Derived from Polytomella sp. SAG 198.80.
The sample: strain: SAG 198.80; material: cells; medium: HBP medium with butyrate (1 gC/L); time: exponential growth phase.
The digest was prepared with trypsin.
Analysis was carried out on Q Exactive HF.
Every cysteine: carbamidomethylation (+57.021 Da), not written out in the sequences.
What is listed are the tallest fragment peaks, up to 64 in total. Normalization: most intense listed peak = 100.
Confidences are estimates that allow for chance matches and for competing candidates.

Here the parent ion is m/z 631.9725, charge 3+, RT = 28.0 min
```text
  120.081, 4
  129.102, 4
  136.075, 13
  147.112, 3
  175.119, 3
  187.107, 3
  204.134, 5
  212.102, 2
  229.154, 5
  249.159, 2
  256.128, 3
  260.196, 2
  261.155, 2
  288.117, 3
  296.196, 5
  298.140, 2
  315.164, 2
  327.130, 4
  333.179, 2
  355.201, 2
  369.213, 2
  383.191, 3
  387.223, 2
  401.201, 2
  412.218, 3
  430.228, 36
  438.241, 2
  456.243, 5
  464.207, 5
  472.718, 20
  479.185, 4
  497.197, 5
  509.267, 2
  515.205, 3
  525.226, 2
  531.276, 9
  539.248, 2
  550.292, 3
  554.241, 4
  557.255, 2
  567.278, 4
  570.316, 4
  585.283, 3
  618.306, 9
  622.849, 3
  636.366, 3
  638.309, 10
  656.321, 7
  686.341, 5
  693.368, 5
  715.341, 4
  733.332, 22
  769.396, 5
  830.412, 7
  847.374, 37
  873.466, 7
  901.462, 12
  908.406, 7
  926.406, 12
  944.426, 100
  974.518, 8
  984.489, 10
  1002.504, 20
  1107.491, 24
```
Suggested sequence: AESISSVLYPNDSTPEGK (confidence 99%)
Modifications: none
Theoretical neutral mass: 1892.9004 Da
Matched intensity: 64%
Protein: Alpha-1,4 glucan phosphorylase (PPAR00522_LOCUS10682, A0A7S0V133)
Residues: 312-329
Observed mass: 1892.896 Da
Stretches of unproven order: A1-S3, S5-L8
Marked peaks:
| m/z | ion |
|---|---|
| 129.102 | y1-H2O |
| 136.075 | immonium Y |
| 147.112 | y1 |
| 187.107 | y2-NH3 |
| 204.134 | y2 |
| 212.102 | internal-PN |
| 288.117 | b3 |
| 315.164 | y3-H2O |
| 327.130 | internal-PND |
| 333.179 | y3 |
| 383.191 | b4-H2O |
| 387.223 | internal-ISSV |
| 401.201 | b4 |
| 412.218 | y4-H2O |
| 430.228 | y4 |
| 464.207 | y9-NH3^2+ |
| 472.718 | y9^2+ |
| 515.205 | internal-PNDST |
| 531.276 | y5 |
| 557.255 | b6-H2O |
| 618.306 | y6 |
| 656.321 | b7-H2O |
| 733.332 | y7 |
| 847.374 | y8 |
| 944.426 | y9 |
| 1107.491 | y10 |